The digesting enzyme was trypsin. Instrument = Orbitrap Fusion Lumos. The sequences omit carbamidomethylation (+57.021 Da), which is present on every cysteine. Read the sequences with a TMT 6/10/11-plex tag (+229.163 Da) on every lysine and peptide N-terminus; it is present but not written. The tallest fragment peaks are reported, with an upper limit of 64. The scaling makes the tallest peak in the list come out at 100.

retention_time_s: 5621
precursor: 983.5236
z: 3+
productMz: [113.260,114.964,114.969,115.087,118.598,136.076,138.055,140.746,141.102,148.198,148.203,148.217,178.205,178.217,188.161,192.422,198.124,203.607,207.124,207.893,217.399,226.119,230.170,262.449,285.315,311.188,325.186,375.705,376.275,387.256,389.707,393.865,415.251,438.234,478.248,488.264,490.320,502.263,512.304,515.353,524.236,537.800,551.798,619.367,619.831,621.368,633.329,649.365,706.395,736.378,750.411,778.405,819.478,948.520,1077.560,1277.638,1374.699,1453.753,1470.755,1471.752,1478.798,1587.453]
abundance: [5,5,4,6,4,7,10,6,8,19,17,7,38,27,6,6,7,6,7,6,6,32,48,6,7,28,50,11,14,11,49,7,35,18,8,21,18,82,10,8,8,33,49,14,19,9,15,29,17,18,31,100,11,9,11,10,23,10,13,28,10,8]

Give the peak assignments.
m/z 376.275: y1 +K
m/z 490.320: y2 +N
m/z 619.367: y3 +E
m/z 706.395: y4 +S
m/z 819.478: y5 +L
m/z 948.520: y6 +E
m/z 1077.560: y7 +E
m/z 1277.638: y9 +AQ(+0.98)
m/z 1374.699: y10 +P
m/z 1471.752: y11 +P
m/z 736.378: y11++
m/z 415.251: b2 +GQ
m/z 512.304: b3 +P
m/z 649.365: b4 +H
m/z 325.186: b4++
m/z 778.405: b5 +E
m/z 389.707: b5++
m/z 438.234: b6++ +P
m/z 502.263: b7++ +Q
m/z 551.798: b8++ +V
m/z 633.329: b9++ +Y
m/z 1453.753: y11-H2O
m/z 387.256: a2
m/z 621.368: a4
m/z 750.411: a5
m/z 198.124: int. QP-CO
m/z 226.119: int. QP
m/z 524.236: int. PPAQ(+0.98)E
m/z 136.076: Y immonium
m/z 230.170: whole tag

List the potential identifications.
GQPHEPQVYVLPPAQ(+0.98)EELSENK (probable)

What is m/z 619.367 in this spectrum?
m/z 619.367 corresponds to y3, i.e. the last 3 residues (ENK), charge 1+.

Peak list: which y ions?
y1, y2, y3, y4, y5, y6, y7, y9, y10 and y11.

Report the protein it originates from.
Ig-like domain-containing protein (A0ABI7Y1N6), residues 277 to 298; it is shared, with other genes numbering 2.